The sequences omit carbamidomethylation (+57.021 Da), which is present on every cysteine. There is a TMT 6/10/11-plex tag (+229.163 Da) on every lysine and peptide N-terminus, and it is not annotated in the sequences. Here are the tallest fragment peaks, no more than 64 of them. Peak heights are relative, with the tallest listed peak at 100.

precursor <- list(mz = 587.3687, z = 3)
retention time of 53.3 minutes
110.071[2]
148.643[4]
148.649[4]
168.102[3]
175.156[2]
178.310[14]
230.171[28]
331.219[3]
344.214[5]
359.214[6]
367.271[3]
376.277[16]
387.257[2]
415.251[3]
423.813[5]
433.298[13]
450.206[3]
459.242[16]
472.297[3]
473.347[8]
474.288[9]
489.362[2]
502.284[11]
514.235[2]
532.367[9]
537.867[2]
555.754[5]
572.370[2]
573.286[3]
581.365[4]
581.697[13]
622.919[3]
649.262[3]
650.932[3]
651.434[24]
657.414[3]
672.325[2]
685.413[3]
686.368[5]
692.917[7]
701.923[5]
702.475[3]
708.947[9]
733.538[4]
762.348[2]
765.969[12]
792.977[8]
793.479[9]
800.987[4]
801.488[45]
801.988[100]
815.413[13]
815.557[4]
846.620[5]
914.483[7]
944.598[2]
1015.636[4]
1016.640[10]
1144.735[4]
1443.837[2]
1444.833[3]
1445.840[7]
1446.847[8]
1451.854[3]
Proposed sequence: NDGGLEVIKK (secure, 99%)
Mods: only the fixed ones
Elemental formula: C70[13C]12H141N16[15N]3O22
Monoisotopic mass: 1759.0812 Da
Mass error: +1.7 ppm
Share of listed intensity explained: 34%
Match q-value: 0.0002
Stretches of unproven order: none
Ion assignments: 230.171 -> intact tag | 344.214 -> b1 | 367.271 -> y2++ | 376.277 -> y1 | 423.813 -> y3++ | 459.242 -> b2 | 473.347 -> y4++ | 537.867 -> y5++ | 573.286 -> b4 | 581.365 -> prec-H2O+++ | 581.697 -> prec-NH3+++ | 622.919 -> y7++ | 651.434 -> y8++ | 686.368 -> b5 | 692.917 -> b9++ | 708.947 -> y9++ | 733.538 -> y2 | 815.413 -> b6 | 846.620 -> y3 | 914.483 -> b7

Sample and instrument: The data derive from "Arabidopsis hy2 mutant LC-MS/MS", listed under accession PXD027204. Material from Arabidopsis thaliana was analysed. Recorded for this sample: strain: Col-4; material: seedlings; genotype: wild type; medium: half-strength Murashige and Skoog, 1% sucrose, agar; fraction: 5. The peptides come from proteins digested with trypsin. Fragmentation by HCD; spectra measured on Orbitrap Fusion Lumos.